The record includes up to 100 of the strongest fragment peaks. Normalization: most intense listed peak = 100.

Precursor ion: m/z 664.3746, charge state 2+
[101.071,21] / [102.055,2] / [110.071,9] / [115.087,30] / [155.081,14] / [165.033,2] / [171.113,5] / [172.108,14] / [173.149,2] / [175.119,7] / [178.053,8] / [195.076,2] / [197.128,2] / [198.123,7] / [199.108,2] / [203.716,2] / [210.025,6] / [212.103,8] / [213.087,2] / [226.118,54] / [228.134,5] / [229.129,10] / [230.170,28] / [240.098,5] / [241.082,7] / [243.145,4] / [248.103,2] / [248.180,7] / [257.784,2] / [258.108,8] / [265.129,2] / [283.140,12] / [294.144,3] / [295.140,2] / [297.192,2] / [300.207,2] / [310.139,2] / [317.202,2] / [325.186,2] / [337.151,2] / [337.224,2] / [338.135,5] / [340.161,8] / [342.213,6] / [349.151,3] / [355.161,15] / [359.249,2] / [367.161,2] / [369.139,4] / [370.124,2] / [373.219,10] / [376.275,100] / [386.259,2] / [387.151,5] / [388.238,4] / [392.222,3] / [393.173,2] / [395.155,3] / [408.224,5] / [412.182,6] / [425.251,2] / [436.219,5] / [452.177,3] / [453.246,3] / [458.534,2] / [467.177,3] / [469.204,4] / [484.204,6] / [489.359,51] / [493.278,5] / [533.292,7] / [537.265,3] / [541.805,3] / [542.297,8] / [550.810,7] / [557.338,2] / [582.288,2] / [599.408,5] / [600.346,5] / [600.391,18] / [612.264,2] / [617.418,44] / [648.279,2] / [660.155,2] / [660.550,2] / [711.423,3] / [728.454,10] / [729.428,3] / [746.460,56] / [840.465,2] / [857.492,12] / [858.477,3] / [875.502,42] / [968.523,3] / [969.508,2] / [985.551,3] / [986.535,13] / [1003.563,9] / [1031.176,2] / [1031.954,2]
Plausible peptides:
#1 LGGPQEEQIK[TMT6plex] (confidence 99%)
Monoisotopic mass: 1326.7346 Da
Precursor error: +0.0 ppm
Explained intensity: 73%
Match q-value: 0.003
Protein: Transaldolase (Taldo1, Q93092)
Position in protein: 72-81
Taxon: Mus musculus
Neutral mass: 1326.735 Da
Stretches of unproven order: L1-G2
Marked peaks: y1 376.275, y2 489.359, y3 617.418, y4 746.460, y5 875.502, y6 1003.563, y7 2+ 550.810, b2 171.113, b3 228.134, b4 325.186, b5 453.246, b6 582.288, y1-NH3 359.249, y3-H2O 599.408, y3-NH3 600.391, y4-H2O 728.454, y4-NH3 729.428, y5-H2O 857.492, y5-NH3 858.477, y6-H2O 985.551, y6-NH3 986.535, y6-H2O 2+ 493.278, y7-H2O 2+ 541.805, y7-NH3 2+ 542.297, b5-NH3 436.219, a4 297.192, a5 425.251, int(GP) 155.081, int(PQ-CO) 198.123, int(GGP) 212.103, int(PQ) 226.118, int(QE-H2O) 240.098, int(QE) 258.108, int(GPQ) 283.140, int(PQE-H2O) 337.151, int(GGPQ) 340.161, int(PQE) 355.161, int(QEE-H2O) 369.139, int(QEE) 387.151, int(GPQE) 412.182, int(PQEE) 484.204, int(PQEEQ) 612.264, immonium Q 101.071, immonium E 102.055, intact tag 230.170

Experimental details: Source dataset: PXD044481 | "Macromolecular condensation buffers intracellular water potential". Sample organism: Mus musculus. For digestion, trypsin was used. The measurements used Q Exactive as the mass spectrometer and HCD for fragmentation.